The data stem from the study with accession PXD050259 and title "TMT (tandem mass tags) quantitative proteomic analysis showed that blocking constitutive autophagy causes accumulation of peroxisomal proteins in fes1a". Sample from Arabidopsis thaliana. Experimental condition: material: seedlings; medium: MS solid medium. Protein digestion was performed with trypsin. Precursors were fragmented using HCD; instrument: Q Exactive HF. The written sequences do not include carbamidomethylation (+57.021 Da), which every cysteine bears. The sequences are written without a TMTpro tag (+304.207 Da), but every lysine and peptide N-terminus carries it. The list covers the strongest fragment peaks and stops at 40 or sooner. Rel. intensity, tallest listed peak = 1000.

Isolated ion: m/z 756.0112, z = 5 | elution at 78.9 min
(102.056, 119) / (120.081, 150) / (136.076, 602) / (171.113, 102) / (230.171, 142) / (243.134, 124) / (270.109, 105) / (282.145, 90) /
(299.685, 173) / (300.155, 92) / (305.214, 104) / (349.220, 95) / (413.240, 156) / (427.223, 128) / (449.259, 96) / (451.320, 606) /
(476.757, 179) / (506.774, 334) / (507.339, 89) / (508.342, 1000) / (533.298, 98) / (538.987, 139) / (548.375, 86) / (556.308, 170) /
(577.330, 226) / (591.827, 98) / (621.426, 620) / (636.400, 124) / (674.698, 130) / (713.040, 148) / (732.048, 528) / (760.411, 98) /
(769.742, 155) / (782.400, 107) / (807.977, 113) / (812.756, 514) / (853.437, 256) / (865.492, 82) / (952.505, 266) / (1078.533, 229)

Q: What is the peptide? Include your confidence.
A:
- GVHVAEDVAKDYEDGLEYAVAESVIGK [very high, 99%]

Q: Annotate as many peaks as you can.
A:
- 102.056: imm E
- 136.076: imm Y
- 171.113: internal VA
- 243.134: internal LE
- 282.145: internal VAE-18
- 299.685: b3^2
- 300.155: internal VAE
- 305.214: tag ion
- 349.220: b4^2
- 449.259: b6^2
- 451.320: y1
- 506.774: b7^2
- 508.342: y2
- 538.987: b10^3
- 556.308: b8^2
- 577.330: b11^3
- 591.827: b9^2
- 621.426: y3
- 674.698: b13^3
- 713.040: b14^3
- 732.048: b15^3
- 769.742: b16^3
- 807.977: b10^2
- 812.756: b17^3
- 865.492: b11^2

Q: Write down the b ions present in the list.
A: b3, b4, b6, b7, b8, b9, b10, b11, b13, b14, b15, b16 and b17.